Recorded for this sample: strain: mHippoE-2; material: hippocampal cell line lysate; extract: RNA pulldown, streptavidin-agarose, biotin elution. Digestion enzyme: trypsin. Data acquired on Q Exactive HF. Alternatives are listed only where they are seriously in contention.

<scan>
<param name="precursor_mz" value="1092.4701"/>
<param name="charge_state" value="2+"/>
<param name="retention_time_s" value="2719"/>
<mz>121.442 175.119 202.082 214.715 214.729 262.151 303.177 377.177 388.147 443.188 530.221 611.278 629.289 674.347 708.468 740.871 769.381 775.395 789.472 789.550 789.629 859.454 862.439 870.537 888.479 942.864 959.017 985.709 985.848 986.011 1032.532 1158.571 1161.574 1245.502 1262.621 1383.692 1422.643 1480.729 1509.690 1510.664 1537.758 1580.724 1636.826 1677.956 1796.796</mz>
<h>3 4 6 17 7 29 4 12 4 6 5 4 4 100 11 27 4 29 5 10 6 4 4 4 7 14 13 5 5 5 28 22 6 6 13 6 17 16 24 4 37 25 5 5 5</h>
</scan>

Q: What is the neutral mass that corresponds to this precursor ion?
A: By the relation M = (m/z − 1.00728) × 2, M is 2182.926 Da.

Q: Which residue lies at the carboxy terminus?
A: R (arginine).

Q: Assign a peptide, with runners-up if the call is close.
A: NSEGSEASC[Carbamidomethyl]TEGSLTPSLDSR [0.99]

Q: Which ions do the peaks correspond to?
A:
175.12 → y1
202.08 → b2
262.15 → y2
377.18 → y3
388.15 → b4
674.35 → y6
775.40 → y7
888.48 → y8
1032.53 → y10
1161.57 → y11
1262.62 → y12
1422.64 → y13
1509.69 → y14
1580.72 → y15
1796.80 → y17